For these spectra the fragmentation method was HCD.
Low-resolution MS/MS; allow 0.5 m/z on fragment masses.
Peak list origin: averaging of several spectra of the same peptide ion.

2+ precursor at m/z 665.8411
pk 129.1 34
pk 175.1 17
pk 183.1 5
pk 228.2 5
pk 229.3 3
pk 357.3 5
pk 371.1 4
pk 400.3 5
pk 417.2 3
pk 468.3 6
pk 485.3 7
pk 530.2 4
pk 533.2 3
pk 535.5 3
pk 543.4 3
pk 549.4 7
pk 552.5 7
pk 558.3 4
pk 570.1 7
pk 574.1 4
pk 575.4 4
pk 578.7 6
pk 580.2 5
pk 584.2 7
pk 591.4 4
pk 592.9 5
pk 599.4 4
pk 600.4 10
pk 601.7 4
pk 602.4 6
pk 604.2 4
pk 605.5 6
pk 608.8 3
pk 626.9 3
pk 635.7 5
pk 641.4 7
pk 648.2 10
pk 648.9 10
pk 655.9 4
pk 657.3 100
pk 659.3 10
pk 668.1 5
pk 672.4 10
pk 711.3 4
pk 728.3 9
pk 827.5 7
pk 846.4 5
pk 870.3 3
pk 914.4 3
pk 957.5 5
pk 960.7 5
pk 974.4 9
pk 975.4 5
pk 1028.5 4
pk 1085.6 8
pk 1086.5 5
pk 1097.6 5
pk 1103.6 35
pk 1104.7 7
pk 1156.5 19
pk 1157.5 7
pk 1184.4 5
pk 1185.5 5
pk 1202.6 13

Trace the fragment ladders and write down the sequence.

Taking the precursor at m/z 665.8411 with its charge of 2+, we get a neutral mass of 1329.668 Da.

Stepping through the y ions from the C-terminus, beginning from water plus a proton (19.018):
y(n) 371.1: +352.1 = residues not identified by this step
y(n) 485.3: +114.2 = N
y(n) 600.4: +115.1 = D
y(n) 728.3: +127.9 = K/Q
y(n) 827.5: +99.2 = V
y(n) 974.4: +146.9 = F
y(n) 1103.6: +129.2 = E
y(n) 1202.6: +99.0 = V
From the final y ion to the whole peptide (MH+): 128.1 = K/Q

From a start of one proton (1.007), the b ions read from the N-terminal end:
b2 228.2: +227.2 = possibly A + R, or K/Q + V, or L/I + N (order not shown)
b3 357.3: +129.1 = E
b(n) 846.4: +489.1 = residues not identified by this step
b(n) 1097.6: +251.2 = possibly H + N (order not shown)
Step from the last b ion to MH+ less water: 215.1 = possibly K/Q + S, or N + T (order not shown)

Joining the ladders at b 1097.6 and y 371.1: 137.0 = H

That gives (K/Q)VEFV(K/Q)DNH<215.1>; these steps do not settle the rest.

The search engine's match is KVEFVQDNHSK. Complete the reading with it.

SK weighs 215.127, for the gap of 215.1.
The whole peptide comes to 1329.668 Da, against 1329.668 measured.

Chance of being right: 0.99
Peak annotations:
657.3,precursor-H2O++
1103.6,y9
129.1,y1-H2O
1156.5,a10
1202.6,y10
600.4,y5
728.3,y6
974.4,y8
1085.6,y9-H2O
827.5,y7
552.5,y9++
1104.7,y9 M+1
485.3,y4
468.3,y4-NH3
1097.6,b9
957.5,y8-NH3
228.2,b2
975.4,y8 M+1
846.4,b7
357.3,b3
711.3,y6-NH3
371.1,y3